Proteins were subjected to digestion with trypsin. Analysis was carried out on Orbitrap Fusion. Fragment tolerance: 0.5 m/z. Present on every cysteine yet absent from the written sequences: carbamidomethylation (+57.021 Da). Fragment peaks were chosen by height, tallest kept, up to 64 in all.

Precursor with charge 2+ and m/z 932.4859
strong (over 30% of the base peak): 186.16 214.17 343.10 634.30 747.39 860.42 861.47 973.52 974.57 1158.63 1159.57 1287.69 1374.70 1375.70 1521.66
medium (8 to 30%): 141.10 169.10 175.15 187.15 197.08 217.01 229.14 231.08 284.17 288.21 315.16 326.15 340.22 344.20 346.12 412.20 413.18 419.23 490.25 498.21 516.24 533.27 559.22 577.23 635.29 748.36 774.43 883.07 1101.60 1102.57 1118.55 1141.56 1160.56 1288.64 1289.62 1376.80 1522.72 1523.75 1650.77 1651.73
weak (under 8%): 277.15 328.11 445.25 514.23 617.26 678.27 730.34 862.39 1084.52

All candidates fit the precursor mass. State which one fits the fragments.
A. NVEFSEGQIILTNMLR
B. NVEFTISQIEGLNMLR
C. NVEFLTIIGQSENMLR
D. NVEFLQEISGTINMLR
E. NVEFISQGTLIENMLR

Which one? A, NVEFSEGQIILTNMLR. b and y ion matches: 18 for A, 11 for B, 11 for C, 13 for D and 10 for E.

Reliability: firm
Interpreted peaks: y(1)+ = 175.15 | a(2)+ = 186.16 | b(2)-NH3+ = 197.08 | b(2)+ = 214.17 | y(2)+ = 288.21 | a(3)+ = 315.16 | b(3)-NH3+ = 326.15 | b(3)+ = 343.10 | y(3)+ = 419.23 | b(4)+ = 490.25 | y(4)-NH3+ = 516.24 | y(4)+ = 533.27 | b(5)-H2O+ = 559.22 | b(5)+ = 577.23 | y(5)-NH3+ = 617.26 | y(5)+ = 634.30 | y(5)+ M+1 = 635.29 | a(6)+ = 678.27 | y(6)-NH3+ = 730.34 | y(6)+ = 747.39 | y(6)+ M+1 = 748.36 | y(7)+ = 860.42 | y(7)+ M+1 = 861.47 | y(8)+ = 973.52 | y(8)+ M+1 = 974.57 | y(9)-NH3+ = 1084.52 | y(9)+ = 1101.60 | y(9)+ M+1 = 1102.57 | y(10)-NH3+ = 1141.56 | y(10)+ = 1158.63 | y(10)+ M+1 = 1159.57 | y(11)+ = 1287.69 | y(11)+ M+1 = 1288.64 | y(12)+ = 1374.70 | y(12)+ M+1 = 1375.70 | y(13)+ = 1521.66 | y(13)+ M+1 = 1522.72 | y(14)+ = 1650.77 | y(14)+ M+1 = 1651.73